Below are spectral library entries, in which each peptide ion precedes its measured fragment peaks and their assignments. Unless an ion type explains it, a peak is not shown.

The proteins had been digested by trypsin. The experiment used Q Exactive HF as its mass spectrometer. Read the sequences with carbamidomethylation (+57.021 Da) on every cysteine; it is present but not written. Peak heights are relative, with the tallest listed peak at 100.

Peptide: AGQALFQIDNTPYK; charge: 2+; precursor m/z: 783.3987
101.071;40 (a2)
120.081;44 (imm. F)
129.066;16 (b2)
129.102;58 (y1-H2O)
136.075;63 (imm. Y)
147.112;27 (y1)
157.133;14 (int AL-CO)
185.128;14 (int AL)
186.088;11 (int GQ)
200.102;31 (int QA)
201.123;40 (int ID-CO)
229.117;14 (int ID)
257.124;94 (b3)
328.160;59 (b4)
370.208;13 (int GQAL)
407.227;61 (y3)
622.318;27 (y5)
737.345;43 (y6)
850.429;35 (y7)
961.458;16 (y8-NH3)
978.488;60 (y8)
1125.552;100 (y9)
1238.640;34 (y10)
1309.670;14 (y11)
Match probability: 0.99